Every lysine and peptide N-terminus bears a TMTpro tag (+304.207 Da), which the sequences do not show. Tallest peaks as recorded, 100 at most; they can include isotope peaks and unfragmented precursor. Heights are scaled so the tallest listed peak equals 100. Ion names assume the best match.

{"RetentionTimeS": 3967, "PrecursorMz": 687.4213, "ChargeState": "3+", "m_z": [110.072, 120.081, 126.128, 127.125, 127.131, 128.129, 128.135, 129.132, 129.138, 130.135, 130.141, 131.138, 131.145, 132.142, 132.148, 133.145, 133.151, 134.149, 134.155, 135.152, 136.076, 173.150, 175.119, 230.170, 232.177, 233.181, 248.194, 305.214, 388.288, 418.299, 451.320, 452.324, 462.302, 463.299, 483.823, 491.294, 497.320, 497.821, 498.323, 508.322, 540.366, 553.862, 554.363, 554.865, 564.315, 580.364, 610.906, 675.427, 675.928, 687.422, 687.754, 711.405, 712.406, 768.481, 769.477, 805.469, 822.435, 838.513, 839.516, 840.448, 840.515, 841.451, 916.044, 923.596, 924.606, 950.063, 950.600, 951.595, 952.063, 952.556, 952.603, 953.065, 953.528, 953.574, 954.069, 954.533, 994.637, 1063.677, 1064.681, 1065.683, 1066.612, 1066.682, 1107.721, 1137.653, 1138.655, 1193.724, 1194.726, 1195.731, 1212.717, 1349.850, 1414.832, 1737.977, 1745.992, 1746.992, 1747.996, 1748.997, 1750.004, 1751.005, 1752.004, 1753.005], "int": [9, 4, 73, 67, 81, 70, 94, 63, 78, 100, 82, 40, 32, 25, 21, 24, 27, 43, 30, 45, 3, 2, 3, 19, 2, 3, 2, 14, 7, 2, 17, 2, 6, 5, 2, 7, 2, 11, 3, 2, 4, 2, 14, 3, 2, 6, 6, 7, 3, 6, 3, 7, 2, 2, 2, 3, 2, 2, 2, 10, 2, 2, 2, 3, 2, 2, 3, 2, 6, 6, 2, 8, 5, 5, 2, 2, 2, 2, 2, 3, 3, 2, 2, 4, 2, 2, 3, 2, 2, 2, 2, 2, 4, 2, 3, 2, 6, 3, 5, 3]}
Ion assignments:
451.320	y1 +K
580.364	y2 +E
711.405	y3 +M
840.448	y4 +E
953.528	y5 +I
1066.612	y6 +L
1137.653	y7 +A
491.294	b1 +W
923.596	b2 +K
462.302	b2²⁺
994.637	b3 +A
497.821	b3²⁺
1107.721	b4 +L
554.363	b4²⁺
610.906	b5²⁺ +I
1349.850	b6 +E
675.427	b6²⁺
805.469	b8²⁺ +ME
822.435	y4-H2O
463.299	a1
687.422	precursor³⁺
305.214	cleaved tag
126.128	tag reporter
127.125	tag reporter
127.131	tag reporter
128.129	tag reporter
128.135	tag reporter
129.132	tag reporter
129.138	tag reporter
130.135	tag reporter
130.141	tag reporter
131.138	tag reporter
131.145	tag reporter
132.142	tag reporter
132.148	tag reporter
133.145	tag reporter
133.151	tag reporter
134.149	tag reporter
134.155	tag reporter
135.152	tag reporter
452.324	y1 iso1
498.323	b3²⁺ iso1
554.865	b4²⁺ iso1
675.928	b6²⁺ iso1
687.754	precursor³⁺ iso1
712.406	y3 iso1
841.451	y4 iso1
924.606	b2 iso1
954.533	y5 iso1
1138.655	y7 iso1
Top candidate: WKALIEMEK, almost certain
PTMs: only the fixed ones
Molecular formula: C77[13C]21H161N15[15N]6O23S
Theoretical neutral mass: 2059.2322 Da
Error: +4.8 ppm
Bonds covered: 8 of 8

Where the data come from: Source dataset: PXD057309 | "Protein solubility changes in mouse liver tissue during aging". The sample was prepared from Mus musculus. Sample details: run type: fraction series; material: liver; fraction: 15. Proteolysis: trypsin. Spectra from Orbitrap Exploris 480, fragmentation method HCD.